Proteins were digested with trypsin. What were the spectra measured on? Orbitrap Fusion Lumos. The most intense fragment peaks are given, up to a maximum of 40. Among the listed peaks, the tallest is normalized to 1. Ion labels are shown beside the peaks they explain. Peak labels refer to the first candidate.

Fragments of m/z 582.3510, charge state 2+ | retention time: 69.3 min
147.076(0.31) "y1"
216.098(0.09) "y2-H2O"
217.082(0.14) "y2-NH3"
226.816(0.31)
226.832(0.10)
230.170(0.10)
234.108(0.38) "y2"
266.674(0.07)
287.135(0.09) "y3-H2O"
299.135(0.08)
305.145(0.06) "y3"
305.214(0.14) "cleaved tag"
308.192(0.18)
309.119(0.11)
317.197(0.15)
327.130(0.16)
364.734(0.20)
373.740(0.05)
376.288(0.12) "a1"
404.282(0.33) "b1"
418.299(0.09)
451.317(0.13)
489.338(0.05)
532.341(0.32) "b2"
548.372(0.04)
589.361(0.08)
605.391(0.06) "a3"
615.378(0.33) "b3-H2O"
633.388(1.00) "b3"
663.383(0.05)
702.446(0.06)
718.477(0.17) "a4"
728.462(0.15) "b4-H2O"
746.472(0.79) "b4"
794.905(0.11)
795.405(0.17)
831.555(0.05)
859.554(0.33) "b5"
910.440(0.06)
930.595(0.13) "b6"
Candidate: [TMTpro]-VQTLLASQ
Conf.: confident, 99%
Chemical formula: C45[13C]7H91N11[15N]2O16
Theoretical neutral mass: 1162.6882 Da
Share of listed intensity explained: 67%
Bond coverage: 7 of 7
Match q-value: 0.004
Precursor neutral mass: 1162.687 Da
Peptide ends: one end was not made by the enzyme